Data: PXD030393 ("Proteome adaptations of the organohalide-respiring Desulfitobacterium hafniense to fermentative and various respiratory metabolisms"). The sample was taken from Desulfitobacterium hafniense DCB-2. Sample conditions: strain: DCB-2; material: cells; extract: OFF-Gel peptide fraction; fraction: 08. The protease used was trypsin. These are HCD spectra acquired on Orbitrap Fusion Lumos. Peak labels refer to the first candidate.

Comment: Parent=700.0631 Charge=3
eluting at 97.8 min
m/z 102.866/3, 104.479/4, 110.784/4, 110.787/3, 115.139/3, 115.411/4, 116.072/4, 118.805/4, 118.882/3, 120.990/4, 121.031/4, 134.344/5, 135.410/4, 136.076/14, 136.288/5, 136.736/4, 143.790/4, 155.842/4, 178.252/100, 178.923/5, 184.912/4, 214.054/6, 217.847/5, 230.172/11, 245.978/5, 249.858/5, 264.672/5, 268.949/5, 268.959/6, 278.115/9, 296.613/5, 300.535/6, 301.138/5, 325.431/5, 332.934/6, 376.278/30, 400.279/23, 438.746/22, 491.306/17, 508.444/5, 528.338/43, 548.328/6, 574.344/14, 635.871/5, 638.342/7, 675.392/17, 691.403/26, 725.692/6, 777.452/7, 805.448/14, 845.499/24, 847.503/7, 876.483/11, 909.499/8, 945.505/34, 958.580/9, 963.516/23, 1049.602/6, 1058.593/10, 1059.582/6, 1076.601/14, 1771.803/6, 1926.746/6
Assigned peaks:
y1 376.278
y2 491.306
y3 638.342
y6 909.499
b2 400.279
b3 528.338
b4 691.403
b5 805.448
b6 876.483
b7 963.516
b8 1076.601
y3-CH4SO 574.344
y4-CH4SO 675.392
y6-CH4SO 845.499
y7-CH4SO 958.580
b7-H2O 945.505
b8-H2O 1058.593
b8-NH3 1059.582
a5 777.452
int. YN 278.115
immonium Y 136.076
cleaved tag 230.172
Potential peptides: {"[+229.1629]-AVQYNASLIGLTM[+15.9949]DK[+229.1629]": "firm"}
Chemical formula: C87[13C]8H158N20[15N]2O28S; Precursor mass error: +6.1 ppm; Intensity explained: 55%; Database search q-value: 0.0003; Species: Desulfitobacterium hafniense; Cleavage: one end was not made by the enzyme; Residues the ladder does not order: A1-V2, G10-T12